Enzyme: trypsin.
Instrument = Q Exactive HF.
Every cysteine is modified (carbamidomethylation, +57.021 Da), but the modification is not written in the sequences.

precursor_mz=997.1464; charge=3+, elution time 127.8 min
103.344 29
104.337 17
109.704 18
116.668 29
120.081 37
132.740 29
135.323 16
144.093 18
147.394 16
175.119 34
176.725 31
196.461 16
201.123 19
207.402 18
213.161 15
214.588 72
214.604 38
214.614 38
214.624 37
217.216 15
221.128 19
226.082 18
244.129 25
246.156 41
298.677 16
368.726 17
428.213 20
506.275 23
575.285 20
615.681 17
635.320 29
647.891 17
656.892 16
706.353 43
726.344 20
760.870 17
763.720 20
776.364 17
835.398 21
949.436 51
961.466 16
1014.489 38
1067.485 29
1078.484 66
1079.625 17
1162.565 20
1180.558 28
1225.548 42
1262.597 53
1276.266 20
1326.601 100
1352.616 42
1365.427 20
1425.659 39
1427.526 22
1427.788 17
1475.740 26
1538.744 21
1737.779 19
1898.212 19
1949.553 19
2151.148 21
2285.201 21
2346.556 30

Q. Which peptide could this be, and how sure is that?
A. AATTTFMTNQIGDVLVTFENEAEM(ox)IAR (prob. 99%)

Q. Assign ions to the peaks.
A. 1326.601 -> y11, 1078.484 -> y9, 1262.597 -> y11-CH4SO, 949.436 -> y8, 706.353 -> y6, 1225.548 -> y10, 1352.616 -> b13, 246.156 -> y2, 1425.659 -> y12, 1014.489 -> y9-CH4SO, 120.081 -> imm(F), 175.119 -> y1, 1067.485 -> b10, 635.320 -> y5, 1180.558 -> b11, 244.129 -> b3, 506.275 -> y4, 1538.744 -> y13, 835.398 -> y7, 575.285 -> b6-H2O, 1162.565 -> b11-H2O, 428.213 -> b5-H2O, 201.123 -> int. VT, 760.870 -> y13-H2O^2, 213.161 -> int. VL

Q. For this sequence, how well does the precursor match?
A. m/z calculated: 997.1476. Resulting error: -1.2 ppm.

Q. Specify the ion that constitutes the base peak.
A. The ion observed at m/z 1326.601 is y11. It represents the last 11 residues (TFENEAEMIAR), charge 1+.

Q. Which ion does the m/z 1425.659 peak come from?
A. That peak, m/z 1425.659, is y12: the last 12 residues (VTFENEAEMIAR), charge 1+.

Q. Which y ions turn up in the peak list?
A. y1, y2, y4, y5, y6, y7, y8, y9, y10, y11, y12 and y13.